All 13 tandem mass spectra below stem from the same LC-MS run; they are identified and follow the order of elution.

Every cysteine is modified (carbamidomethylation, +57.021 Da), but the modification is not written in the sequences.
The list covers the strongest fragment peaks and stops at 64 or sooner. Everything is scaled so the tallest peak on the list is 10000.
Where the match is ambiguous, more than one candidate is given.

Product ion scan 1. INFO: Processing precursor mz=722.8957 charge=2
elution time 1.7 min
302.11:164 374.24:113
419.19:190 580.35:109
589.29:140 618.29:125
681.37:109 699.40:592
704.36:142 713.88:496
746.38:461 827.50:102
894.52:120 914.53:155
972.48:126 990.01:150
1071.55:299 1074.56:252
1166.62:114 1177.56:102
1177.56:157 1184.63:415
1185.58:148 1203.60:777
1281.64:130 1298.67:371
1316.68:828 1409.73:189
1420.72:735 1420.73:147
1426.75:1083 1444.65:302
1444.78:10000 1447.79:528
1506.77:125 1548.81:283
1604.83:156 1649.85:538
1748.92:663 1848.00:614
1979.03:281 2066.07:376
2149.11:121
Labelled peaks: y3 (374.24) | b5 (618.29) | y6 (699.40) | precursor-H2O^2+ (713.88) | b6 (746.38) | y7 (827.50) | y8 (914.53) | b8 (972.48) | b9 (1071.55) | y9 (1074.56) | b10-H2O (1166.62) | b10 (1184.63) | y10-H2O (1185.58) | y10 (1203.60) | b11-NH3 (1281.64) | b11 (1298.67) | y11 (1316.68) | precursor (1444.78)
ID: KIECSKPEVLNK, probability 99%
Backbone bonds with an ion: 10 of 11 | Neutral mass: 1443.777 Da | Residues the ladder does not order: P7-E8

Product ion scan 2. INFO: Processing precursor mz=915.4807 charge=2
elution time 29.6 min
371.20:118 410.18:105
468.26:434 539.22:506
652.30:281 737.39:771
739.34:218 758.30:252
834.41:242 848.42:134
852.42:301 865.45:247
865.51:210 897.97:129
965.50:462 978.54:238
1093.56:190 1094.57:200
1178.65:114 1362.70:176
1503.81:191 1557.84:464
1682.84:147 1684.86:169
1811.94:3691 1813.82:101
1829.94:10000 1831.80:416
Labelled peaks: y3 (371.20) | b4 (410.18) | y4 (468.26) | b5 (539.22) | b6 (652.30) | y7 (737.39) | b7 (739.34) | b8-H2O (834.41) | y8-NH3 (848.42) | b8 (852.42) | y8 (865.45) | b9 (965.50) | y9 (978.54) | b10 (1093.56) | b10 isotope (1094.57) | y11 (1178.65) | b13 (1362.70) | y14 (1557.84) | precursor (1829.94)
ID: SGQHELSLIQPTAPHSK, probability 99%
Backbone bonds with an ion: 10 of 16 | Neutral mass: 1828.947 Da | Residues the ladder does not order: S1-Q3, P11-A13, H15-K17

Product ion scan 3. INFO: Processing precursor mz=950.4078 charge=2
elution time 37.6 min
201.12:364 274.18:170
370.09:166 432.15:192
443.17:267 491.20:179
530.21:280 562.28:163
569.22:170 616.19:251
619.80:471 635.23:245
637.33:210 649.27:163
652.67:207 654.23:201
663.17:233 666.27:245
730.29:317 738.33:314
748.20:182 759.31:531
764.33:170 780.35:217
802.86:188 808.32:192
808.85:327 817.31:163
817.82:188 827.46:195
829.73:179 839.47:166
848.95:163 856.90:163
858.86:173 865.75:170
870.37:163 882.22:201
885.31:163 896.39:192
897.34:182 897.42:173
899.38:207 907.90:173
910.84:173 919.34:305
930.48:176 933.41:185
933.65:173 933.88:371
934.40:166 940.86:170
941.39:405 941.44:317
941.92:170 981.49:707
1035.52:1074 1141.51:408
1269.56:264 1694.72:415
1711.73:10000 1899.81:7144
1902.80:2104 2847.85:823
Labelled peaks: y2 (274.18) | int. PGCQ (443.17) | b7 (759.31) | b8 (919.34) | precursor-H2O^2+ (941.39) | y8 (981.49) | y9 (1141.51) | y10 (1269.56) | y14-NH3 (1694.72) | y14 (1711.73) | precursor (1899.81)
ID: STPGCQQCPSCYSLVR, probability 90%
Backbone bonds with an ion: 5 of 15 | Neutral mass: 1898.801 Da | Residues the ladder does not order: S1-T2, P3-Q6, P9-L14, V15-R16

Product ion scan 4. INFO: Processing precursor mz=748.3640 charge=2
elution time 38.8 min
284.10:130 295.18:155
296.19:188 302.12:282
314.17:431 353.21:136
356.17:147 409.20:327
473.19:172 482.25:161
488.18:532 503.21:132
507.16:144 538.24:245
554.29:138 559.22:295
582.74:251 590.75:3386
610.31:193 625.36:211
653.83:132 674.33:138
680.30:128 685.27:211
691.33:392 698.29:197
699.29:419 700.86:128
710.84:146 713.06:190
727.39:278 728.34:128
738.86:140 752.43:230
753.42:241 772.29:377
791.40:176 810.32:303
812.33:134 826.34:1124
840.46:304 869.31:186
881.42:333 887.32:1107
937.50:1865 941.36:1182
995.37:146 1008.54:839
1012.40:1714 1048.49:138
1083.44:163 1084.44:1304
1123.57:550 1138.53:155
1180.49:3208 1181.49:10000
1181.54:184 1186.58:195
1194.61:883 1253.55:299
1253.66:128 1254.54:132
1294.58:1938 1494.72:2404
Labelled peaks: b2-H2O (284.10) | b2 (302.12) | b4 (488.18) | b5 (559.22) | y5 (625.36) | y6 (753.42) | y7 (840.46) | y8 (937.50) | y9 (1008.54) | y10 (1123.57) | y11 (1194.61)
ID: (+42.01)-MQADAPSQLEHVK, probability 90%
Backbone bonds with an ion: 7 of 12 | Neutral mass: 1494.713 Da | Residues the ladder does not order: M1-Q2, L9-K13
Likely co-fragmented peptide: AELPAADQCEDFK (2+, m/z 747.33): y3 (409.20) | y6 (826.34) | y7 (941.36) | y8 (1012.40) | y9 (1083.44) | y10 (1180.49)

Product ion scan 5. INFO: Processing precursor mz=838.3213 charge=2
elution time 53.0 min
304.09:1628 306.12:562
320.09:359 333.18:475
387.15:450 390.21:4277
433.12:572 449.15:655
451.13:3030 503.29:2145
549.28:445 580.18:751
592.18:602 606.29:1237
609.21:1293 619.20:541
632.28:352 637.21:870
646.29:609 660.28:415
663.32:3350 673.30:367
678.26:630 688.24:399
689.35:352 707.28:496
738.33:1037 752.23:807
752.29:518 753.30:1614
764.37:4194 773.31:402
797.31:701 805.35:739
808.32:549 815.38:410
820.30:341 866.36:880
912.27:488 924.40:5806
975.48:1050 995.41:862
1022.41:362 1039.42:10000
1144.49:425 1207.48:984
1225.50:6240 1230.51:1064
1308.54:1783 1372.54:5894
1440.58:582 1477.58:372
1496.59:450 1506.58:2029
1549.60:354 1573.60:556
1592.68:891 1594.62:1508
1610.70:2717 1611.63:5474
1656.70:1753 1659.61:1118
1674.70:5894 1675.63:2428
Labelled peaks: b3 (304.09) | y3 (333.18) | y4 (390.21) | b4-H2O (433.12) | b4 (451.13) | y5 (503.29) | int. MM(+15.99)WD (580.18) | a5 (609.21) | b5-H2O (619.20) | b5 (637.21) | y6-NH3 (646.29) | y6 (663.32) | y11-NH3^2+ (678.26) | b6-CH4SO (688.24) | b6 (752.23) | y12^2+ (752.29) | y7 (764.37) | b7 (912.27) | y8 (924.40) | y9 (1039.42) | y10-H2O (1207.48) | y10 (1225.50) | y11-CH4SO (1308.54) | y11 (1372.54) | y13-CH4SO (1496.59) | precursor (1675.63)
ID: DGMM(+15.99)WDCTCIGSAR, probability 99%
Backbone bonds with an ion: 10 of 13 | Neutral mass: 1674.628 Da | Residues the ladder does not order: D1-G2, S12-R14

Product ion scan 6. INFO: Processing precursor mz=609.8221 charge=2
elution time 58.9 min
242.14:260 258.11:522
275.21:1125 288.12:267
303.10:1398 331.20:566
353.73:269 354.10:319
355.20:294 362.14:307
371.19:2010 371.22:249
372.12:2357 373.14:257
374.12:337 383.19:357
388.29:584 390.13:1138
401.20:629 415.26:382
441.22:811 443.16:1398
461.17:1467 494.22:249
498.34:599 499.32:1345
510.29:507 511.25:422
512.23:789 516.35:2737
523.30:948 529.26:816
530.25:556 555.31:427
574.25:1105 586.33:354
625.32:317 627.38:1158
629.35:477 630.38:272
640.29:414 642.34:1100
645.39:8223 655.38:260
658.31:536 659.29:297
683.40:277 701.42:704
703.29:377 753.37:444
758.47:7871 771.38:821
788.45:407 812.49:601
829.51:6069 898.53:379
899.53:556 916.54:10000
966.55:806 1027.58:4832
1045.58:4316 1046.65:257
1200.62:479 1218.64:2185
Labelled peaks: int. EQ (258.11) | y2 (275.21) | int. ESA (288.12) | b2 (303.10) | a3 (362.14) | int. LEQ (371.19) | y6-NH3^2+ (371.22) | b3-H2O (372.12) | y3 (388.29) | b3 (390.13) | int. ESAL (401.20) | y7^2+ (415.26) | b4-H2O (443.16) | b4 (461.17) | y4-H2O (498.34) | y4-NH3 (499.32) | y4 (516.35) | y9^2+ (523.30) | b5 (574.25) | y5-H2O (627.38) | y5 (645.39) | b6 (703.29) | y6 (758.47) | y7-NH3 (812.49) | y7 (829.51) | y8-H2O (898.53) | y8 (916.54) | y9-H2O (1027.58) | y9 (1045.58) | precursor (1218.64)
ID: (+42.01)-MESALEQLKK, probability 90% / (+42.01)-MESALEQIKK, probability 5%
The sequence fits with Ile and with Leu.
Backbone bonds with an ion: 8 of 9 | Neutral mass: 1217.630 Da | Residues the ladder does not order: none

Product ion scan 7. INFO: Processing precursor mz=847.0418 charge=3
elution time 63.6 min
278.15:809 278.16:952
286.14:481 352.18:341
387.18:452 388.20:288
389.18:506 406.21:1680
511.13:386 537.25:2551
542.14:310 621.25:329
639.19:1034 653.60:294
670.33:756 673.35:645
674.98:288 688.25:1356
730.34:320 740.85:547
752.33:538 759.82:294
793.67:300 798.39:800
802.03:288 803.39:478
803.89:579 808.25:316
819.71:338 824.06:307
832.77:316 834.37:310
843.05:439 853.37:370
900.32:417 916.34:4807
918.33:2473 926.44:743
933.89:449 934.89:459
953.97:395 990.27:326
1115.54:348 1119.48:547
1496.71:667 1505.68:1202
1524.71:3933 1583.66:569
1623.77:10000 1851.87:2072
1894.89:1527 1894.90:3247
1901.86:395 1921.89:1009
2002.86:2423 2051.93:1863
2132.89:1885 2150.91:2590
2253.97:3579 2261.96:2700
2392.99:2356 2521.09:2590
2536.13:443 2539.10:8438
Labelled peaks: y2 (278.15) | b3 (286.14) | b4 (387.18) | y3-H2O (388.20) | y3-NH3 (389.18) | y3 (406.21) | y4 (537.25) | b7 (673.35) | y16^2+ (933.89) | y13 (1583.66) | b19 (2002.86) | y20 (2253.97) | b21 (2261.96) | b22 (2392.99) | precursor (2539.10)
ID: DGITASKPEGTGWSNIPMCMQMK, probability 90%
Backbone bonds with an ion: 8 of 22 | Neutral mass: 2538.104 Da | Residues the ladder does not order: D1-I3, A5-K7, P8-G10, T11-C19

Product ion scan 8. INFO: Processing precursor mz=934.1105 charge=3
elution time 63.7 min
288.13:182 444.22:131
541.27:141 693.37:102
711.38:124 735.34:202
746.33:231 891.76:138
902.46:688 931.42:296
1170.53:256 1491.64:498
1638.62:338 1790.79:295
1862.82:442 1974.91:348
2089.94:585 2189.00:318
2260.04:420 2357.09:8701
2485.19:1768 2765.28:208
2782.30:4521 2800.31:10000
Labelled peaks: a2 (288.13) | b3 (444.22) | b4 (541.27) | b6-H2O (693.37) | b6 (711.38) | y12^2+ (746.33) | y7 (902.46) | y16^2+ (931.42) | y21-NH3^2+ (1170.53) | y12 (1491.64) | y15 (1790.79) | y17 (1974.91) | y18 (2089.94) | y19 (2189.00) | y20 (2260.04) | y21 (2357.09) | y22 (2485.19) | precursor (2800.31)
ID: EWKPAVDLAAIDCANEDNRPICSR, probability 90%
Backbone bonds with an ion: 10 of 23 | Neutral mass: 2799.310 Da | Residues the ladder does not order: E1-W2, A10-D12, C13-D17, N18-R24

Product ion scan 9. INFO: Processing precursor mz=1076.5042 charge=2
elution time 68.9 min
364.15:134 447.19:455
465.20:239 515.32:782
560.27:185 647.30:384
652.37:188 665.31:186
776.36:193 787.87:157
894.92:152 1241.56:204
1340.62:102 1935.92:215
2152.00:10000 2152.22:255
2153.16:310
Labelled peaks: b3 (364.15) | b4-H2O (447.19) | b4 (465.20) | y5 (515.32) | b5-H2O (560.27) | b6-H2O (647.30) | y6 (652.37) | b6 (665.31) | y14^2+ (787.87) | y11 (1241.56) | y12 (1340.62) | y17 (1935.92) | precursor (2152.00)
ID: DTFTISFVCDQDAHPGTLK, probability 99%
Backbone bonds with an ion: 9 of 18 | Neutral mass: 2150.994 Da | Residues the ladder does not order: D1-T2, C9-A13, P15-K19

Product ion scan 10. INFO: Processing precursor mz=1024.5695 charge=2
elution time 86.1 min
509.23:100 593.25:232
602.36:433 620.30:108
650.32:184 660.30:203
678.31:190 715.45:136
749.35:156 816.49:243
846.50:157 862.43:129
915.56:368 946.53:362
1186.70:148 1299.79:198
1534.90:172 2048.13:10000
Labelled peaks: y5 (602.36) | b7-H2O (660.30) | b7 (678.31) | y6 (715.45) | b8 (749.35) | y7 (816.49) | y16^2+ (846.50) | b9 (862.43) | y8 (915.56) | y18^2+ (946.53) | y11 (1186.70) | y12 (1299.79) | precursor (2048.13)
ID: GVEATGYALSALVTLGELKR, probability 90%
Backbone bonds with an ion: 9 of 19 | Neutral mass: 2047.124 Da | Residues the ladder does not order: G1-V2, E3-A4, T5-Y7, S10-L12, G16-R20

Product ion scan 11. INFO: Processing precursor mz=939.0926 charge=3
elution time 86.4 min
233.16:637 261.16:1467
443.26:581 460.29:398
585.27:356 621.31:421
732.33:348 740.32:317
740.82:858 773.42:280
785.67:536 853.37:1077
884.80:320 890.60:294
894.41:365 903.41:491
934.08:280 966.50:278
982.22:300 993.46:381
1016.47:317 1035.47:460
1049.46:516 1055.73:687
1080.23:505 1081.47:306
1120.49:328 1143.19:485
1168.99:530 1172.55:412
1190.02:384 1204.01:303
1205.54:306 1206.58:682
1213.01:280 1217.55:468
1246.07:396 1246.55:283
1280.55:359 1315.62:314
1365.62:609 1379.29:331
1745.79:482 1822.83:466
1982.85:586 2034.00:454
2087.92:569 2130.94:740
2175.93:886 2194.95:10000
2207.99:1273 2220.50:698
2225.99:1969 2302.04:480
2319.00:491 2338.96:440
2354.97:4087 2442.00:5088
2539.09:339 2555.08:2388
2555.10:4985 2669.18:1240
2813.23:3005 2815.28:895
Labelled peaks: a2 (233.16) | b2 (261.16) | b4-H2O (443.26) | int. PDCLV (585.27) | b5 (621.31) | y12^2+ (740.32) | y15-NH3^2+ (903.41) | y8 (1016.47) | y17^2+ (1049.46) | y19-H2O^2+ (1168.99) | y10 (1217.55) | y15 (1822.83) | y16 (1982.85) | y18-CH4SO (2130.94) | y18 (2194.95) | y19 (2354.97) | y20 (2442.00) | y21 (2555.10)
ID: FLLSCPDCLVMDFNSTM(+15.99)DEVHIR, probability 90%
Backbone bonds with an ion: 10 of 22 | Neutral mass: 2814.256 Da | Residues the ladder does not order: F1-L2, L9-M11, D12-F13, N14-S15, T16-R23

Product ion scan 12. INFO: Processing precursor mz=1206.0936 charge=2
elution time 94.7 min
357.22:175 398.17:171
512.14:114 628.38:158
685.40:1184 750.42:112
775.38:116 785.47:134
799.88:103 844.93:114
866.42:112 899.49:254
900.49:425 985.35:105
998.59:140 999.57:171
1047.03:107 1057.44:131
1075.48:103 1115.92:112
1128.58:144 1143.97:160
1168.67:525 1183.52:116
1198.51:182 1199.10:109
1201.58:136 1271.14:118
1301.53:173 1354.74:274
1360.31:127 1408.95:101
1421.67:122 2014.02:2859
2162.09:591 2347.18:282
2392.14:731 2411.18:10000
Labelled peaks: b3 (398.17) | y6 (628.38) | y7 (685.40) | y9 (899.49) | b8 (1057.44) | y12 (1168.67) | y13 (1354.74) | y18 (2014.02) | precursor (2411.18)
ID: SYFPQTWM(+15.99)WGIVDVGPSGLVR, probability 90%
Backbone bonds with an ion: 6 of 20 | Neutral mass: 2410.173 Da | Residues the ladder does not order: S1-F3, P4-M8, G10-V12, D13-V14, P16-R21

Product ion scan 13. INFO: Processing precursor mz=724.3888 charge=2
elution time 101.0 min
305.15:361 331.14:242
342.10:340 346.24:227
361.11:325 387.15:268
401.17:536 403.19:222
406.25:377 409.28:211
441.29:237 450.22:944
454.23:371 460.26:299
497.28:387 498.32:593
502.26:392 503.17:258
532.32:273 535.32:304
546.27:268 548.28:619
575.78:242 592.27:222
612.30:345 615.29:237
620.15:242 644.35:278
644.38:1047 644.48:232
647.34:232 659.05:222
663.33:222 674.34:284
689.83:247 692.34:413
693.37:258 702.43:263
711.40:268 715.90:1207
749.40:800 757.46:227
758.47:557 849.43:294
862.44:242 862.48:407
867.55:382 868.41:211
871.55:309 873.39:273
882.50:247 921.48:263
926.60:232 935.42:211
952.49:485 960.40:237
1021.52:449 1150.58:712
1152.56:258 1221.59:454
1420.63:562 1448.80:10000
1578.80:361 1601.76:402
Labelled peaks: y9-H2O^2+ (502.26) | y5 (548.28) | y10^2+ (575.78) | y6 (647.34) | y9 (1021.52) | y10 (1150.58) | y11 (1221.59)
ID: LLAECITVCVAAK, probability 90%
Backbone bonds with an ion: 5 of 12 | Neutral mass: 1446.763 Da | Residues the ladder does not order: C5-T7, C9-K13

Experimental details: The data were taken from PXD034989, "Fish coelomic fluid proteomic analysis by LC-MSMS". Protein cleavage by trypsin. Instrument = timsTOF Pro.